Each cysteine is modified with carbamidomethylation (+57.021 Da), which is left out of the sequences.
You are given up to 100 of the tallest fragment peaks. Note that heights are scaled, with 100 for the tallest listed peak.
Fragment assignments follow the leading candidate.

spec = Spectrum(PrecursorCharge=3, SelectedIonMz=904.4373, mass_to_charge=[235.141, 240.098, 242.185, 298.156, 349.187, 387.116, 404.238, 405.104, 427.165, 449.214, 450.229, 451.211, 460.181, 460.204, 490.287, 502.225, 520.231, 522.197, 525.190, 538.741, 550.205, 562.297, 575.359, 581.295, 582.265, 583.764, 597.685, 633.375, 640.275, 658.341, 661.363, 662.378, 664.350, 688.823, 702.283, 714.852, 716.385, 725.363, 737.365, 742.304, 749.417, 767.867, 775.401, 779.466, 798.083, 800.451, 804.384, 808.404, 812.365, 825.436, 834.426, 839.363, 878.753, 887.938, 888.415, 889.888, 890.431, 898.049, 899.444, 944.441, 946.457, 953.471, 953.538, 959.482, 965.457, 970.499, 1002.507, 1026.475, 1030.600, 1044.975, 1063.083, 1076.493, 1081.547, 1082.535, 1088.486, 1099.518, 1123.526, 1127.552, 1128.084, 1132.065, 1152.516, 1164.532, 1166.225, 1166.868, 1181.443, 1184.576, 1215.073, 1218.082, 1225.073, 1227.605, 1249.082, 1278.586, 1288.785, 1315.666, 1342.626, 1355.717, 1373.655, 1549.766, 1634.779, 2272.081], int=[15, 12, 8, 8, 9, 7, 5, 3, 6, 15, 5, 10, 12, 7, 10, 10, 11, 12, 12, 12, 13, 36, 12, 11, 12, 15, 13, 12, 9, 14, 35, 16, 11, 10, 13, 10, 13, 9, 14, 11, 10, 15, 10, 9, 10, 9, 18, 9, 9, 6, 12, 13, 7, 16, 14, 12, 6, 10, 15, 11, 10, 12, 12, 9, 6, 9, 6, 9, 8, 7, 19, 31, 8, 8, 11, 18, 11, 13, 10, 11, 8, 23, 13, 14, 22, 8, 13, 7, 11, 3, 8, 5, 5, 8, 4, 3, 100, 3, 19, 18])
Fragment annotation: 1076.493 y9, 538.741 y9²⁺, 582.265 y10²⁺, 1373.655 y12, 944.441 y16²⁺, 1132.065 y19²⁺, 1225.073 y20²⁺, 449.214 b3, 562.297 b4, 661.363 b5, 953.471 b7, 1081.547 b8, 899.444 y8-NH3, 450.229 y8-NH3²⁺, 1123.526 y19-NH3²⁺, 235.141 a2, 633.375 a5, 405.104 CDE internal
Putative peptide: YVWLVYEQEQPLSCDEPILSN[+0.9840]K (0.40)
Observed mass: 2710.290 Da

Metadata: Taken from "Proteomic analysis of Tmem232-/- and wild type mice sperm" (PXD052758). The sample was taken from Mus musculus. Sperm lysed in 8 M urea with protease inhibitors, sonicated, BCA-quantified, trypsin-digested, TMT-labelled; UPLC coupled to timsTOF Pro; MaxQuant search against UniProt mouse. Recorded for this sample: material: sperm from caudal epididymis; time: 8 weeks old; multiplexed genotypes: Tmem232 knockout and wild type. For digestion, trypsin was used. Instrument of acquisition: timsTOF Pro. Fragment m/z values are singly charged equivalents where a charge could be assigned, and as recorded otherwise.